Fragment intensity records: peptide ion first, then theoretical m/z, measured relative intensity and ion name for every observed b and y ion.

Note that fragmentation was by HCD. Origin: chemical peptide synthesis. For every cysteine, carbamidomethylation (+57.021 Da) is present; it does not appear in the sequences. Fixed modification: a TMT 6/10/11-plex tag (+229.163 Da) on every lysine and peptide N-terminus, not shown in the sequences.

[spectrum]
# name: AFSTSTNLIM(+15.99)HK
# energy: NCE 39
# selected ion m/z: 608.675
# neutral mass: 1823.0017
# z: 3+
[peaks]
257.171: I = 44 [y2++]
301.207: I = 15 [b1+]
330.689: I = 17 [y3++]
376.276: I = 100 [y1+]
387.231: I = 4 [y4++]
448.276: I = 12 [b2+]
513.335: I = 87 [y2+]
535.308: I = 21 [b3+]
636.355: I = 28 [b4+]
660.370: I = 27 [y3+]
723.387: I = 28 [b5+]
773.454: I = 6 [y4+]
824.435: I = 26 [b6+]
938.478: I = 67 [b7+]
1051.562: I = 19 [b8+]

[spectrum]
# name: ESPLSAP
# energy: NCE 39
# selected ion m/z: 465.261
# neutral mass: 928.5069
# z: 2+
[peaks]
116.071: I = 100 [y1+]
187.108: I = 14 [y2+]
359.213: I = 29 [b1+]
446.245: I = 74 [b2+]
543.298: I = 5 [b3+]
656.382: I = 29 [b4+]
743.414: I = 30 [b5+]
814.451: I = 3 [b6+]

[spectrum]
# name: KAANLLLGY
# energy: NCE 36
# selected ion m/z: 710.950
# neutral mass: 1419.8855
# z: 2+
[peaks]
182.081: I = 4 [y1+]
239.103: I = 4 [y2+]
352.187: I = 2 [y3+]
422.276: I = 55 [b4++]
478.818: I = 100 [b5++]
535.360: I = 77 [b6++]
587.428: I = 4 [b1+]
591.902: I = 18 [b7++]
620.413: I = 9 [b8++]
658.465: I = 2 [b2+]
729.502: I = 3 [b3+]
843.545: I = 14 [b4+]
956.629: I = 13 [b5+]
1069.713: I = 9 [b6+]

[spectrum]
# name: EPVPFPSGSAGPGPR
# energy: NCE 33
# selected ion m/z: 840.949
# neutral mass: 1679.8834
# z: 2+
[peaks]
175.119: I = 4 [y1+]
272.172: I = 3 [y2+]
359.213: I = 100 [b1+]
426.246: I = 4 [y4+]
441.725: I = 8 [y10++]
456.266: I = 22 [b2+]
483.267: I = 3 [y5+]
515.259: I = 3 [y11++]
555.334: I = 50 [b3+]
563.786: I = 6 [y12++]
613.320: I = 1 [y13++]
641.337: I = 1 [y7+]
652.387: I = 2 [b4+]
661.846: I = 2 [y14++]
698.358: I = 3 [y8+]
785.390: I = 4 [y9+]
799.455: I = 14 [b5+]
882.443: I = 36 [y10+]
1029.511: I = 5 [y11+]
1126.564: I = 87 [y12+]
1198.631: I = 4 [b10+]
1225.632: I = 6 [y13+]
1255.652: I = 5 [b11+]
1322.685: I = 96 [y14+]

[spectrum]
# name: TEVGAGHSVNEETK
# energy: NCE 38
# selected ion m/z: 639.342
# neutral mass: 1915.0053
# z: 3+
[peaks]
331.218: I = 5 [b1+]
376.276: I = 21 [y1+]
441.238: I = 55 [b7++]
460.260: I = 14 [b2+]
477.323: I = 38 [y2+]
484.754: I = 59 [b8++]
534.288: I = 4 [b9++]
559.329: I = 10 [b3+]
586.809: I = 3 [y8++]
591.309: I = 11 [b10++]
606.366: I = 30 [y3+]
616.350: I = 20 [b4+]
655.831: I = 7 [b11++]
687.387: I = 30 [b5+]
720.352: I = 2 [b12++]
728.883: I = 1 [y12++]
735.409: I = 22 [y4+]
744.409: I = 100 [b6+]
849.452: I = 46 [y5+]
881.468: I = 8 [b7+]
948.520: I = 18 [y6+]
968.500: I = 2 [b8+]
1035.552: I = 17 [y7+]

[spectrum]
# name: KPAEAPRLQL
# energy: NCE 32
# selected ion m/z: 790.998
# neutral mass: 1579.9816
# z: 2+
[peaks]
373.245: I = 1 [y3+]
478.302: I = 2 [b5++]
587.428: I = 100 [b1+]
604.879: I = 26 [b7++]
626.398: I = 12 [y5+]
661.421: I = 9 [b8++]
697.436: I = 52 [y6+]
725.451: I = 18 [b9++]
755.518: I = 3 [b3+]
826.478: I = 3 [y7+]
884.561: I = 38 [b4+]
955.598: I = 9 [b5+]
994.568: I = 91 [y9+]

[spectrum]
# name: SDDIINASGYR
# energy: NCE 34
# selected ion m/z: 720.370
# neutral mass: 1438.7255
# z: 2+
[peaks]
175.119: I = 38 [y1+]
317.202: I = 8 [b1+]
338.182: I = 4 [y2+]
395.204: I = 6 [y3+]
432.229: I = 22 [b2+]
482.236: I = 6 [y4+]
547.256: I = 100 [b3+]
553.273: I = 16 [y5+]
660.340: I = 50 [b4+]
667.316: I = 9 [y6+]
773.424: I = 23 [b5+]
780.400: I = 8 [y7+]
887.467: I = 16 [b6+]
893.484: I = 38 [y8+]
958.504: I = 8 [b7+]
1008.511: I = 22 [y9+]
1045.536: I = 3 [b8+]
1102.558: I = 4 [b9+]
1123.538: I = 7 [y10+]

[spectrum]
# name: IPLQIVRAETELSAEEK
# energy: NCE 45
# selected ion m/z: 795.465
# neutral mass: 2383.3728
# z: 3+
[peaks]
343.254: I = 100 [b1+]
376.276: I = 53 [y1+]
440.307: I = 6 [b2+]
505.318: I = 29 [y2+]
553.391: I = 22 [b3+]
625.395: I = 2 [b9++]
634.361: I = 17 [y3+]
681.450: I = 44 [b4+]
705.398: I = 16 [y4+]
740.440: I = 4 [b11++]
746.396: I = 2 [y11++]
792.430: I = 22 [y5+]
794.534: I = 18 [b5+]
795.930: I = 1 [y12++]
796.982: I = 1 [b12++]
840.498: I = 2 [b13++]
852.472: I = 1 [y13++]
893.602: I = 6 [b6+]
905.514: I = 12 [y6+]
916.502: I = 2 [y14++]
940.538: I = 1 [b15++]
973.044: I = 2 [y15++]
1021.570: I = 16 [y16++]
1034.557: I = 5 [y7+]
1049.703: I = 1 [b7+]
1135.604: I = 7 [y8+]
1249.783: I = 1 [b9+]
1264.647: I = 3 [y9+]
1335.684: I = 6 [y10+]
1479.873: I = 2 [b11+]
1491.785: I = 1 [y11+]

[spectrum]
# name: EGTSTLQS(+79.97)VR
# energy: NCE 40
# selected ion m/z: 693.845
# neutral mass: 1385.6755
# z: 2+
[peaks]
175.119: I = 100 [y1+]
274.187: I = 23 [y2+]
359.213: I = 20 [b1+]
416.234: I = 5 [b2+]
517.282: I = 9 [b3+]
604.314: I = 10 [b4+]
705.362: I = 26 [b5+]
818.446: I = 17 [b6+]
946.504: I = 5 [b7+]

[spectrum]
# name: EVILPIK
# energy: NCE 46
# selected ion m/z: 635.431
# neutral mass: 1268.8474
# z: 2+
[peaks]
359.213: I = 100 [b1+]
376.276: I = 48 [y1+]
458.281: I = 96 [b2+]
489.360: I = 9 [y2+]
571.365: I = 58 [b3+]
586.413: I = 53 [y3+]
684.449: I = 17 [b4+]
699.497: I = 10 [y4+]
812.581: I = 2 [y5+]

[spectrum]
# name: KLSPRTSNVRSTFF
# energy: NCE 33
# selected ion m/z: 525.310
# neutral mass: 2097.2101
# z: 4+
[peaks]
166.086: I = 100 [y1+]
294.218: I = 17 [b1++]
313.155: I = 21 [y2+]
347.571: I = 35 [b5+++]
350.760: I = 10 [b2++]
381.253: I = 3 [b6+++]
394.276: I = 34 [b3++]
410.264: I = 5 [b7+++]
448.278: I = 18 [b8+++]
481.301: I = 15 [b9+++]
533.335: I = 4 [b10+++]
596.028: I = 11 [b12+++]
645.051: I = 10 [b13+++]
656.344: I = 7 [y11++]
699.860: I = 6 [y12++]
756.404: I = 18 [y6+]
1058.526: I = 5 [y9+]

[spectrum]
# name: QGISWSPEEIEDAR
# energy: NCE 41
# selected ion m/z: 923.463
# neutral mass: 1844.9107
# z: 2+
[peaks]
175.119: I = 30 [y1+]
246.156: I = 100 [y2+]
358.229: I = 26 [b1+]
361.183: I = 9 [y3+]
415.250: I = 37 [b2+]
490.226: I = 2 [y4+]
528.334: I = 20 [b3+]
603.310: I = 8 [y5+]
615.366: I = 21 [b4+]
732.352: I = 6 [y6+]
801.446: I = 7 [b5+]
888.478: I = 11 [b6+]
958.448: I = 7 [y8+]
1045.480: I = 4 [y9+]
1114.573: I = 2 [b8+]
1231.559: I = 2 [y10+]
1243.616: I = 2 [b9+]
1318.591: I = 3 [y11+]
1488.697: I = 2 [y13+]